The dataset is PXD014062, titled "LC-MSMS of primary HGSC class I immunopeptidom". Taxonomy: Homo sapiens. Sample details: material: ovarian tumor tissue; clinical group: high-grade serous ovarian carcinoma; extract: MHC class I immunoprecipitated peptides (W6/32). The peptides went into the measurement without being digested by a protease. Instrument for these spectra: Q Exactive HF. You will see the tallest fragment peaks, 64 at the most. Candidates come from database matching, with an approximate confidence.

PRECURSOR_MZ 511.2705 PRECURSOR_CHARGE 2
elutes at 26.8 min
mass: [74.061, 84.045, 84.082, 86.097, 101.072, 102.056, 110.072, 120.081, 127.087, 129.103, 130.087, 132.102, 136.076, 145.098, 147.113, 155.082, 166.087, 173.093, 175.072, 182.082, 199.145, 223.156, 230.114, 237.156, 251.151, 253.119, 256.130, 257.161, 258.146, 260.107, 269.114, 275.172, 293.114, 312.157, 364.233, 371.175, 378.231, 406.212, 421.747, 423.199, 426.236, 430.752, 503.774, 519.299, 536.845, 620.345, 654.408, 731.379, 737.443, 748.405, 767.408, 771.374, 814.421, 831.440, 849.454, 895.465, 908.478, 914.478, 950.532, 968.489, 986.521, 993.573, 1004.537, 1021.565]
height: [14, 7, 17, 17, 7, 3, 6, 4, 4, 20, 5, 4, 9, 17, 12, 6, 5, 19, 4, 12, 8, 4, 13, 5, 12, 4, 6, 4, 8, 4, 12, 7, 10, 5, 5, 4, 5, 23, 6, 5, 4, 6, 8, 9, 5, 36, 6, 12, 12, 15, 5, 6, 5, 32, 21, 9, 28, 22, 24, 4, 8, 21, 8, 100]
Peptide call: ATTQTIMQK, 99%
PTMs: none; Molecular formula: C42H76N12O15S; Error: -0.9 ppm; Explained intensity: 42%; Cleavages seen: 7 of 8; Source protein: DNA repair protein XRCC2 (XRCC2, O43543); Position in protein: 193-201; Species: Homo sapiens; Order not fixed by the main ion series: A1-T2
Marked peaks:
mz,ion
74.061,imm(T)
84.045,imm(Q-NH3)
84.082,imm(K-NH3)
86.097,imm(L/I)
101.072,imm(Q)
129.103,y(1)-H2O+
130.087,y(1)-NH3+
145.098,a(2)+
147.113,y(1)+
155.082,b(2)-H2O+
173.093,b(2)+
256.130,b(3)-H2O+
257.161,y(2)-H2O+
258.146,y(2)-NH3+
275.172,y(2)+
406.212,y(3)+
519.299,y(4)+
620.345,y(5)+
731.379,y(6)-NH3+
748.405,y(6)+
831.440,y(7)-H2O+
849.454,y(7)+